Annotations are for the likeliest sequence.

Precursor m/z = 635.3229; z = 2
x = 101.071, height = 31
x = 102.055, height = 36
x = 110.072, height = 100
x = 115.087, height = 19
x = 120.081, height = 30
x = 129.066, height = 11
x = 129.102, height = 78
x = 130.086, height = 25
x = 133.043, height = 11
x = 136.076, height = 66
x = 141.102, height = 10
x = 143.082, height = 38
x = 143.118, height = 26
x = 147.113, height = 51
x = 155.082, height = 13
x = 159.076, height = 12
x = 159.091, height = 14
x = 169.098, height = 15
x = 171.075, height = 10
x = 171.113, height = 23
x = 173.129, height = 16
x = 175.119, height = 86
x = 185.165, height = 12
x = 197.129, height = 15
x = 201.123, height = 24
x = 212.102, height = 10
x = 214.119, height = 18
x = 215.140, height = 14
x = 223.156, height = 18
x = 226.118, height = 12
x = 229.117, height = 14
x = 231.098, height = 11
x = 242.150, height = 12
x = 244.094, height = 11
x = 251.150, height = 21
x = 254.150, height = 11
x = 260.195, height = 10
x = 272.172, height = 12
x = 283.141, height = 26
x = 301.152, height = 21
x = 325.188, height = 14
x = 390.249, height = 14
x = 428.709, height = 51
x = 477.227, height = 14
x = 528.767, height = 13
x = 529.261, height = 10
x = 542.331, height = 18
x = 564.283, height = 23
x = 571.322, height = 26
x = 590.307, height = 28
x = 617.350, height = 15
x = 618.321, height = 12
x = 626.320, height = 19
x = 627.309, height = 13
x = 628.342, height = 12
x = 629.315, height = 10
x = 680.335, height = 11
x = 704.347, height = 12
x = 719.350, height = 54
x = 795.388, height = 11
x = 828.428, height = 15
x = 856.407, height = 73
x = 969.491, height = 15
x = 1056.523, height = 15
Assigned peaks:
102.055  imm. E
110.072  imm. H
115.087  a2
133.043  imm. C(cam)
143.082  b2
159.076  int. AS
173.129  int. SL-28
175.119  y1
201.123  int. SL
214.119  b3
223.156  int. LH-28
251.150  int. LH
283.141  b4-18
301.152  b4
428.709  y7(2+)
477.227  y4
528.767  y9(2+)
564.283  y10(2+)
590.307  y5
626.320  precursor-18(2+)
680.335  b7
719.350  y6
856.407  y7
969.491  y8
1056.523  y9
Best hit: AAASLHELC(cam)AAR (prob. 0.99)
Modified residues: carbamidomethylation on C9; Formula: C52H88N18O17S; Monoisotopic mass: 1268.6296 Da; Precursor mass error: +1.3 ppm; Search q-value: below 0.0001; Observed mass: 1268.631 Da; Order not shown by the fragments: C9-A11

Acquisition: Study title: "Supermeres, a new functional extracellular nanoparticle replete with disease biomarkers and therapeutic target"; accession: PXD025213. The biological material was derived from Homo sapiens. The proteins were cleaved with trypsin. Tandem mass spectra were obtained on Q Exactive Plus by means of HCD fragmentation.